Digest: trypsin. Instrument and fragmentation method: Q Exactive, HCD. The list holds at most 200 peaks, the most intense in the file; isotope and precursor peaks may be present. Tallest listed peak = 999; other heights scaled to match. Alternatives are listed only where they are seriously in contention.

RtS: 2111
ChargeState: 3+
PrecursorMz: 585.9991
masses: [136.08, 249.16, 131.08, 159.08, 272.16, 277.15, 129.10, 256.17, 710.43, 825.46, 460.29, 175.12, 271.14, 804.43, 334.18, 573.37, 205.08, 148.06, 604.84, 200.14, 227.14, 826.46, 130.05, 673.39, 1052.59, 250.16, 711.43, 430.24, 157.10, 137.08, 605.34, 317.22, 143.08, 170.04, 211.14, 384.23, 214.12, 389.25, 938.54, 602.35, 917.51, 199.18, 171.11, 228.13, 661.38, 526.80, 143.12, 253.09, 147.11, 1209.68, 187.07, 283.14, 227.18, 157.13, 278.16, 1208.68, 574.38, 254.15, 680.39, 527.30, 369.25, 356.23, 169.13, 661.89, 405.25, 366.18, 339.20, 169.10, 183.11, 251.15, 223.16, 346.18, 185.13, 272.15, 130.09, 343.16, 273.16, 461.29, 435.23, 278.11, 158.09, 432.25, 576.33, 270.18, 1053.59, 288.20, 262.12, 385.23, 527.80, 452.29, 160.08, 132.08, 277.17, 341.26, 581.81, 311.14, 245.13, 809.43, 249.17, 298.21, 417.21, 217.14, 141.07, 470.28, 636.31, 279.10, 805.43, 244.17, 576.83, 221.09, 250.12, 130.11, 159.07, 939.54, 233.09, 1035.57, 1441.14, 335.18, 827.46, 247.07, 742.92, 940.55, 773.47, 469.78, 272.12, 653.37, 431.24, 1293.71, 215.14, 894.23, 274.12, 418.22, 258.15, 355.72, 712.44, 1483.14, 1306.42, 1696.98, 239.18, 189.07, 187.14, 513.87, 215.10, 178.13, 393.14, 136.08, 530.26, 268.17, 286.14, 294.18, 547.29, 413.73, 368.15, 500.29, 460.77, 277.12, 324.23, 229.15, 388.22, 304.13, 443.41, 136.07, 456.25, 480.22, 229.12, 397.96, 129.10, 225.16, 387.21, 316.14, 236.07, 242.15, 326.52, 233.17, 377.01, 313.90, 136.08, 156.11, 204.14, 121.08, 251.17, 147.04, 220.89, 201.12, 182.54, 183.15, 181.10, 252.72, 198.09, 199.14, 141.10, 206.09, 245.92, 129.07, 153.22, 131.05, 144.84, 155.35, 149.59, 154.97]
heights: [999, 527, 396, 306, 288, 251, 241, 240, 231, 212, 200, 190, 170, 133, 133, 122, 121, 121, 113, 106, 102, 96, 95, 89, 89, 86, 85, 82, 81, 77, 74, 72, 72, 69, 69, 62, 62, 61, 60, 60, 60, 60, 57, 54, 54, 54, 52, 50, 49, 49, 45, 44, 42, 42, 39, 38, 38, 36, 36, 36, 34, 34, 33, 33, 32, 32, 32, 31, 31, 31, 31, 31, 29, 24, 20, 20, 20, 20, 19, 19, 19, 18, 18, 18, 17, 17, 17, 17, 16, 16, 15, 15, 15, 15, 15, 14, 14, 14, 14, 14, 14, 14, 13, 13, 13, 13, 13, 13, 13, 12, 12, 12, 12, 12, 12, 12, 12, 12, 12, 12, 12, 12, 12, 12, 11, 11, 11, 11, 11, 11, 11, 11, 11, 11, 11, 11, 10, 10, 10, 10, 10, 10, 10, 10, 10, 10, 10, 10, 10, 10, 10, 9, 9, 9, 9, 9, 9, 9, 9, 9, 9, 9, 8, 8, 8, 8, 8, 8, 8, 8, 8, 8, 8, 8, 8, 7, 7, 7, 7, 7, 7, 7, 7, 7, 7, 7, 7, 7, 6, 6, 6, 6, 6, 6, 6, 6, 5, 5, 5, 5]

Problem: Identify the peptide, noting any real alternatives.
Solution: SAIYLGVNIDHIATLR, 99%

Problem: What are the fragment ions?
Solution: [(129.10, "GV-CO internal"), (130.11, "GV-CO internal isotope"), (131.08, "a2"), (132.08, "a2 isotope"), (136.08, "immonium Y"), (137.08, "immonium Y isotope"), (141.07, "b2-H2O"), (143.12, "LG-CO internal"), (157.10, "GV internal"), (157.13, "AI-CO internal"), (158.09, "y1-NH3"), (159.08, "b2"), (160.08, "b2 isotope"), (171.11, "LG internal"), (175.12, "y1"), (185.13, "AI internal"), (187.14, "TL-CO internal"), (200.14, "NI-CO internal"), (201.12, "ID-CO internal"), (214.12, "VN internal"), (215.14, "TL internal"), (223.16, "HI-CO internal"), (228.13, "NI internal"), (229.12, "ID internal"), (244.17, "a3"), (249.16, "IY-CO internal"), (250.16, "IY-CO internal isotope"), (251.15, "HI internal"), (251.17, "IY-CO internal 2nd isotope"), (253.09, "DH internal"), (254.15, "b3-H2O"), (270.18, "LGV internal"), (271.14, "GVN internal"), (272.15, "GVN internal isotope"), (272.16, "b3"), (273.16, "b3 isotope"), (277.15, "IY internal"), (278.16, "IY internal isotope"), (288.20, "y2"), (334.18, "YLG internal"), (335.18, "YLG internal isotope"), (343.16, "NID internal"), (355.72, "y6^2"), (366.18, "IDH internal"), (384.23, "LGVN internal"), (385.23, "LGVN internal isotope"), (389.25, "y3"), (417.21, "b4-H2O"), (435.23, "b4"), (460.29, "y4"), (460.77, "y8-H2O^2"), (461.29, "y4 isotope"), (469.78, "y8^2"), (470.28, "y8^2 isotope"), (480.22, "NIDH internal"), (526.80, "y9^2"), (527.30, "y9^2 isotope"), (527.80, "y9^2 2nd isotope"), (573.37, "y5"), (574.38, "y5 isotope"), (576.33, "y10^2"), (576.83, "y10^2 isotope"), (604.84, "y11^2"), (605.34, "y11^2 isotope"), (661.38, "y12^2"), (661.89, "y12^2 isotope"), (710.43, "y6"), (711.43, "y6 isotope"), (712.44, "y6 2nd isotope"), (742.92, "y13^2"), (825.46, "y7"), (826.46, "y7 isotope"), (827.46, "y7 2nd isotope"), (938.54, "y8"), (939.54, "y8 isotope"), (940.55, "y8 2nd isotope"), (1035.57, "y9-NH3"), (1052.59, "y9"), (1053.59, "y9 isotope"), (1208.68, "y11"), (1209.68, "y11 isotope")]
Probable co-eluting peptide: AGLGMMDGVLEHIPSAR, charge 3, m/z 585.30; its peaks: b2 129.07, b3 242.15, y4 430.24, y6 680.39, y7 809.43